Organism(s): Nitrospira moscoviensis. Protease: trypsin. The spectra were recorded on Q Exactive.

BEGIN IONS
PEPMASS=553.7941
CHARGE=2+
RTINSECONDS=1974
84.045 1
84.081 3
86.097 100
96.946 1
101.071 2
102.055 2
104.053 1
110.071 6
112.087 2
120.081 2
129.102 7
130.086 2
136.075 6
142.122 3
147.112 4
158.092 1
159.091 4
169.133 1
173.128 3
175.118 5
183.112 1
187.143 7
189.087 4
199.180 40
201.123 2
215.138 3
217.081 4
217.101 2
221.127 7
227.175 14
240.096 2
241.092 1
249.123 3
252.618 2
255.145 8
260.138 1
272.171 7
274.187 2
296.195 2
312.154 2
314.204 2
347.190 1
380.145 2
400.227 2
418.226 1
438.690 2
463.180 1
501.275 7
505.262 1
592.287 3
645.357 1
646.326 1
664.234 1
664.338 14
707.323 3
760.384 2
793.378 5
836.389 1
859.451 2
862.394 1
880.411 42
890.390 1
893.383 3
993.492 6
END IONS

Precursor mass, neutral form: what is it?
Taking the proton mass 1.00728 off the m/z and then multiplying by 2 gives 1105.574 Da.

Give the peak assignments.
175.118: y1+ +R | 272.171: y2+ +P | 400.227: y3+ +Q | 501.275: y4+ +T | 664.338: y5+ +Y | 793.378: y6+ +E | 880.411: y7+ +S | 993.492: y8+ +L | 227.175: b2+ +IL | 314.204: b3+ +S | 158.092: y1-NH3+ | 255.145: y2-NH3+ | 646.326: y5-H2O+ | 862.394: y7-H2O+ | 296.195: b3-H2O+ | 199.180: a2+ | 173.128: internal LS-CO | 183.112: internal LS-H2O | 189.087: internal SE-CO | 201.123: internal LS | 217.081: internal SE | 380.145: internal SEY | 84.045: E-H2O immonium | 86.097: L/I immonium | 101.071: Q immonium | 102.055: E immonium | 112.087: R-NH3 immonium | 136.075: Y immonium

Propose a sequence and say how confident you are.
ILSEYTQPR (99%)
Looks chimeric with: ITWDSSAAEK [z=2] - 147.112: y1+ | 215.138: b2+ | 347.190: y3+ | 418.226: y4+ | 505.262: y5+ | 592.287: y6+